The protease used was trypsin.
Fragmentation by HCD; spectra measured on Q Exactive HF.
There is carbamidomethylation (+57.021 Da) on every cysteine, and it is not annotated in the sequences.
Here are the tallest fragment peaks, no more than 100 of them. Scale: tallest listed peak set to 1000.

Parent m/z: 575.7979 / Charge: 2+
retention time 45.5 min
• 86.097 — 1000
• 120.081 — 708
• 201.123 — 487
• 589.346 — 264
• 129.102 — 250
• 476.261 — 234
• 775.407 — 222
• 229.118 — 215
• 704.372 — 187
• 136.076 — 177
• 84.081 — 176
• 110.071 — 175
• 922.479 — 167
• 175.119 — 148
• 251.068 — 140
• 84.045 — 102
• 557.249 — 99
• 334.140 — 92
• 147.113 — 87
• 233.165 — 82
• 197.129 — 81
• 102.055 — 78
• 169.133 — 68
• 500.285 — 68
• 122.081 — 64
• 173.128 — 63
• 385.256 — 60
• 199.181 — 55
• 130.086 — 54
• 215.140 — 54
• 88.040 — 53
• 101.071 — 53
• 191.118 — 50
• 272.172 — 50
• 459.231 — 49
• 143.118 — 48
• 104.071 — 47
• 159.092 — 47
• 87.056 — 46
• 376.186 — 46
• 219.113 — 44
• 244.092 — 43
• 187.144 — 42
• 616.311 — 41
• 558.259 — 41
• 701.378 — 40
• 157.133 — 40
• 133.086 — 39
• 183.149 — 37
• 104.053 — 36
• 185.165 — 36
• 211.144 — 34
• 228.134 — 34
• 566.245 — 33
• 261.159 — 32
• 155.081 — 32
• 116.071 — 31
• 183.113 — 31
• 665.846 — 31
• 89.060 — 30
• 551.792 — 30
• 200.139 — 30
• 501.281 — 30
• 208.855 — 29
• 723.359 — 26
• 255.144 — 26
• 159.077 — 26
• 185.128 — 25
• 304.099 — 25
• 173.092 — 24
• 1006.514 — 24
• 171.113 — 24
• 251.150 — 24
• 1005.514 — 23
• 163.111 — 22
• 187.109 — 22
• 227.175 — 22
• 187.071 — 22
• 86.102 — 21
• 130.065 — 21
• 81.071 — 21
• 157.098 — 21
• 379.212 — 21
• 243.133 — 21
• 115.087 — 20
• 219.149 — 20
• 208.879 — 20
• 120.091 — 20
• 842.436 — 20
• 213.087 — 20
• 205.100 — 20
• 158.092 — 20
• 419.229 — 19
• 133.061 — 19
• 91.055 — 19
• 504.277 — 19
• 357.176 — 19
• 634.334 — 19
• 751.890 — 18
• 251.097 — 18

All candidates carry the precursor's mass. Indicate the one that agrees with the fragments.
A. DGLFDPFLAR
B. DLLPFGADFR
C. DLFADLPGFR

C. Matching the b and y ions to the spectrum gives 1 for A, 3 for B and 9 for C.

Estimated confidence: 99%
Fragment annotation: 175.119 is y1, 379.212 is y3, 476.261 is y4, 589.346 is y5, 704.372 is y6, 775.407 is y7, 922.479 is y8, 229.118 is b2, 376.186 is b3, 158.092 is y1-17, 459.231 is y4-17, 88.040 is a1, 201.123 is a2, 155.081 is int PG, 159.077 is int AD-28, 183.149 is int LP-28, 187.071 is int AD, 191.118 is int FA-28, 211.144 is int LP, 219.113 is int FA, 233.165 is int LF-28, 261.159 is int LF, 334.140 is int FAD, 86.097 is imm(L/I), 120.081 is imm(F)